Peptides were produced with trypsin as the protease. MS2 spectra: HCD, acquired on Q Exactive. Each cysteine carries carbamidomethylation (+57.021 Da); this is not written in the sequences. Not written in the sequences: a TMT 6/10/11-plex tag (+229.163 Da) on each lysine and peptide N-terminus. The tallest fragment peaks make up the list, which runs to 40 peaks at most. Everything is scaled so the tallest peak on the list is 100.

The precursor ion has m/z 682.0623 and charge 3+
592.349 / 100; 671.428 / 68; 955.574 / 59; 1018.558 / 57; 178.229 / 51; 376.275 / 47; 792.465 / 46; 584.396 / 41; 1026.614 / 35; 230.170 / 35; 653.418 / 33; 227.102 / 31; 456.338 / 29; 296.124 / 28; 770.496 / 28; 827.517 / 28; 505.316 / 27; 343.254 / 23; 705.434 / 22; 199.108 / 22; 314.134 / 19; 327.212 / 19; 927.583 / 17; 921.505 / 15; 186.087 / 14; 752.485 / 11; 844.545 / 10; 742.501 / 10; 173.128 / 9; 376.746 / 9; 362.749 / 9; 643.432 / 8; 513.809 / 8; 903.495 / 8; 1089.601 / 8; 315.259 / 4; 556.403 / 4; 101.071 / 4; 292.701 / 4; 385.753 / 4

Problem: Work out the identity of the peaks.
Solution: 101.071: imm. Q, 186.087: internal GQ, 199.108: internal PE-CO, 227.102: internal PE, 230.170: cleaved tag, 296.124: internal PES-H2O, 314.134: internal PES, 315.259: a1, 343.254: b1, 376.275: y1, 456.338: b2, 505.316: y2, 556.403: a3, 584.396: b3, 592.349: y3, 643.432: a4, 653.418: b4-H2O, 671.428: b4, 705.434: y4, 742.501: a5, 752.485: b5-H2O, 770.496: b5, 792.465: y5, 827.517: b6, 903.495: y6-H2O, 921.505: y6, 927.583: a7, 955.574: b7, 1018.558: y7, 1026.614: b8, 1089.601: y8

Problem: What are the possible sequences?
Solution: LLQSVGQAPESISEK (0.99)